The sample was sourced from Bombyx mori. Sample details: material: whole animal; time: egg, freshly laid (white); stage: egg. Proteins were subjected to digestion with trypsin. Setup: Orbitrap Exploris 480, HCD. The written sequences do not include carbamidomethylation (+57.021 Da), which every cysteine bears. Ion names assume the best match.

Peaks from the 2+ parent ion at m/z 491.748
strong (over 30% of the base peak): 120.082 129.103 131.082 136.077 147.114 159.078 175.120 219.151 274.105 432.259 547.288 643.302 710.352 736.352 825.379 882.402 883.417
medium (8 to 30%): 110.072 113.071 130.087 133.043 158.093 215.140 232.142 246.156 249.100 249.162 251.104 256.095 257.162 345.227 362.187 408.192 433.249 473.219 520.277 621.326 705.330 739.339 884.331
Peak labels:
147.114: y1 +K
433.249: y4 +TGQ
520.277: y5 +S
621.326: y6 +T
736.352: y7 +D
883.417: y8 +F
129.103: y1-H2O
130.087: y1-NH3
257.162: y2-H2O
219.151: a2
120.082: Imm-F
Best candidate: VFDTSTGQK
Confidence: 99%
PTMs: none | Calculated mass: 981.4767 Da | Backbone bonds with an ion: 6 of 8 | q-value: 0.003 | Protein: WD repeat domain phosphoinositide-interacting protein 3 (A0A8R2AKN8) | Protein positions: 217-225 | Residues the ladder does not order: T6-Q8